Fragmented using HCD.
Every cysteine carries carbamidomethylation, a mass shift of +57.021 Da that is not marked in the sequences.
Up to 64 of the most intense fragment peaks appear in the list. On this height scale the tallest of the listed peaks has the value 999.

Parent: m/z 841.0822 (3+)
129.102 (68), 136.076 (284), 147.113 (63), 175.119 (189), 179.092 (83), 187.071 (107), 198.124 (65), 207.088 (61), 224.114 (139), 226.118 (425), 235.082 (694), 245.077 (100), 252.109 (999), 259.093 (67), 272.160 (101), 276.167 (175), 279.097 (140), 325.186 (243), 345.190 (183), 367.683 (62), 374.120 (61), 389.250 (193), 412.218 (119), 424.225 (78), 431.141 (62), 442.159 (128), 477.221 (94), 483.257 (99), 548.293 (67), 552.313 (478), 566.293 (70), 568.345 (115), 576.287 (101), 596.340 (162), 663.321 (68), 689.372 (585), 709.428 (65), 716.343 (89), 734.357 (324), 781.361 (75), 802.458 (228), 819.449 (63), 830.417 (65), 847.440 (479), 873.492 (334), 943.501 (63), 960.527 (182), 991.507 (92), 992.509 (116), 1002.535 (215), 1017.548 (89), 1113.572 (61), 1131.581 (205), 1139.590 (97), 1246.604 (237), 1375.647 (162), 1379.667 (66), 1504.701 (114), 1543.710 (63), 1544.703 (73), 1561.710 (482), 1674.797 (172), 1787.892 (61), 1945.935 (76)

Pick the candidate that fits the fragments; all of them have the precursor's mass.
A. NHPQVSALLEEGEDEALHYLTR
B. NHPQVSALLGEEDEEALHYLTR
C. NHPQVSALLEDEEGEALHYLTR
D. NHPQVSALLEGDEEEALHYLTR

B. Compare the matched b and y ions: 24 for A, 29 for B, 23 for C and 26 for D.

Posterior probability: 0.99
Peak identities: 252.109 [b2]; 235.082 [b2-NH3]; 689.372 [y5]; 1561.710 [y13]; 847.440 [b8]; 552.313 [y4]; 226.118 [int. PQ]; 873.492 [y7]; 734.357 [b7]; 136.076 [Y immonium]; 325.186 [int. PQV]; 1246.604 [y10]; 802.458 [y6]; 1002.535 [y8]; 1131.581 [y9]; 389.250 [y3]; 175.119 [y1]; 345.190 [y5++]; 960.527 [b9]; 276.167 [y2]; 1674.797 [y14]; 1375.647 [y11]; 596.340 [int. PQVSAL]; 224.114 [a2]; 412.218 [int. PQVS]; 1504.701 [y12]; 187.071 [int. GE]; 576.287 [b5]; 272.160 [int. SAL]; 245.077 [int. ED]; 483.257 [int. PQVSA]; 477.221 [b4]; 716.343 [b7-H2O]; 1017.548 [b10]; 424.225 [b8++]; 1945.935 [y17]; 781.361 [y13++]; 1544.703 [y13-H2O iso1]; 566.293 [y9++]; 663.321 [b6]; 259.093 [int. EE]; 548.293 [a5]; 830.417 [b8-NH3]; 198.124 [int. PQ-CO]; 819.449 [a8]; 1543.710 [y13-H2O]; 943.501 [b9-NH3]; 367.683 [b7++]; 431.141 [int. GEED]; 374.120 [int. EED]; 1113.572 [y9-H2O]; 1787.892 [y15]